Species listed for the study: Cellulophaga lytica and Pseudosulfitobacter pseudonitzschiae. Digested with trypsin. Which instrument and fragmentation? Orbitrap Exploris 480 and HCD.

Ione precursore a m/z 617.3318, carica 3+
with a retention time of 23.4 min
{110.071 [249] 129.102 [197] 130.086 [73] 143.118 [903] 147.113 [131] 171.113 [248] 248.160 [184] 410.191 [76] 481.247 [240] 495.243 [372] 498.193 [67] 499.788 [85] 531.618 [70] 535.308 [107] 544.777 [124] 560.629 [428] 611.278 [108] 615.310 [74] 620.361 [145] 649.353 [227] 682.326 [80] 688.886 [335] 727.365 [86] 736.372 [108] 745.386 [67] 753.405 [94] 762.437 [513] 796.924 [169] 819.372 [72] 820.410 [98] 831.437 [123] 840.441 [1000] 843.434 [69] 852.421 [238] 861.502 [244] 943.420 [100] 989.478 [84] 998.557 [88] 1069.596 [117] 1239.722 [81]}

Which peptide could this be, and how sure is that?
  GISSEHGIAHVLNSSLTK | 99%

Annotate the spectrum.
147.113 y1, 248.160 y2, 535.308 y5, 649.353 y6, 762.437 y7, 861.502 y8, 998.557 y9, 499.788 y9(2+), 1069.596 y10, 620.361 y12(2+), 688.886 y13(2+), 753.405 y14(2+), 796.924 y15(2+), 531.618 y15(3+), 840.441 y16(2+), 560.629 y16(3+), 171.113 b2, 611.278 b6, 852.421 b9, 989.478 b10, 495.243 b10(2+), 544.777 b11(2+), 129.102 y1-H2O, 130.086 y1-NH3, 831.437 y16-H2O(2+), 736.372 b15-H2O(2+), 843.434 b17-H2O(2+), 143.118 a2, 110.071 imm. H